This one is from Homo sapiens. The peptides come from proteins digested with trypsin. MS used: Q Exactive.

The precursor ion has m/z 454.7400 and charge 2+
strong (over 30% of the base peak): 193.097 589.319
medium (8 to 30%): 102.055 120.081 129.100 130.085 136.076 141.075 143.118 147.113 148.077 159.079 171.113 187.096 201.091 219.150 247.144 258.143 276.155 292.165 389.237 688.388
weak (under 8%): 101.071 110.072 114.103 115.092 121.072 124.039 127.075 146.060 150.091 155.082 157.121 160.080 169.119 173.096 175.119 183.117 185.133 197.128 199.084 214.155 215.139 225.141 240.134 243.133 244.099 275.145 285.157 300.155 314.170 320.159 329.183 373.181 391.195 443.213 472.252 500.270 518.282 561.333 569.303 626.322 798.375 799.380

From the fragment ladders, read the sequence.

The precursor ion (m/z 454.7400, charge 2+) has a neutral mass of 907.465 Da.

For the y series, read from the C-terminus and start from water plus a proton (19.018):
y1 147.113: +128.095 = K
y2 276.155: +129.042 = E
y3 389.237: +113.082 = L/I
y4 518.282: +129.045 = E
y5 589.319: +71.037 = A
y6 688.388: +99.069 = V
From the last y ion up to MH+: 220.08 = Y with the terminal +57.02

We read the b series from the N-terminus, starting from a proton (1.007):
b2 320.159: +319.152 = a gap that could be R + Y
b3 391.195: +71.036 = A

Peptide match [Carbamidomethyl]-YVAEIEK; calc. mass 907.465 Da. These steps cannot tell L from I.

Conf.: 0.90
Peak assignments: imm(E) (102.055), y1-NH3 (130.085), imm(Y) (136.076), int. VA-CO (143.118), y1 (147.113), int. VA (171.113), a1 (193.097), int. EI-CO (215.139), int. EI (243.133), y2-H2O (258.143), y2 (276.155), a2 (292.165), int. VAE (300.155), int. AEI (314.170), b2 (320.159), y3 (389.237), b3 (391.195), int. AEIE (443.213), y4-H2O (500.270), y4 (518.282), y5 (589.319), y6 (688.388)